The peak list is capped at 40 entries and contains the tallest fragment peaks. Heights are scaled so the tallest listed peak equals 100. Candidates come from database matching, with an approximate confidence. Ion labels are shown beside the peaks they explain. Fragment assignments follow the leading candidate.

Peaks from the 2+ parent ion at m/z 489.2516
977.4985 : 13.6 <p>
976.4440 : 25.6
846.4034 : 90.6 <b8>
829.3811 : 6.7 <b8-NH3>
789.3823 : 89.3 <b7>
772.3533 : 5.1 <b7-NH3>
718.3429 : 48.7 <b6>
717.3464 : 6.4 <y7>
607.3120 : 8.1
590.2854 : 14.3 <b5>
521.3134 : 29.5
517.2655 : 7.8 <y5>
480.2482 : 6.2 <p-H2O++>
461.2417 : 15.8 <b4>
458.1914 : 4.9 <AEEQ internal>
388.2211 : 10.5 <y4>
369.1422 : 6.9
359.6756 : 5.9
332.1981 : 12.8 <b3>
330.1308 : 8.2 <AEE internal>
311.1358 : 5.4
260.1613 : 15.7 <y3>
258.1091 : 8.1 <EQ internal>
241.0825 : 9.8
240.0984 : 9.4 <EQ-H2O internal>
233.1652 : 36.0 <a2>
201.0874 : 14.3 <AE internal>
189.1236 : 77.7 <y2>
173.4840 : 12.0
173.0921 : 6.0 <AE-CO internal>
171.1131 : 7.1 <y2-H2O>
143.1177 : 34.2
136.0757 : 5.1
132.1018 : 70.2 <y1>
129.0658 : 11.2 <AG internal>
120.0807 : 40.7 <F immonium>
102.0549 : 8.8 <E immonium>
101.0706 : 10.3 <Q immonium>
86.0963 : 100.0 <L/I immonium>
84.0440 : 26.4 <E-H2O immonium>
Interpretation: FLAEEQAGL, probability 0.99
Formula: C44H68N10O15
Theoretical neutral mass: 976.4866 Da
Error: +2.1 ppm
Matched intensity: 85%
Bond coverage: 7 of 8
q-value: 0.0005
Source protein: E3 ubiquitin-protein ligase TRIM41 (TRIM41, Q8WV44)
Location: 323-331
Organism: Homo sapiens
Residues whose order the peaks leave open: F1-L2

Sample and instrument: Sample: Homo sapiens. The spectra come from peptides that were not subjected to protease digestion. The mass spectrometer used for acquisition was Orbitrap Fusion.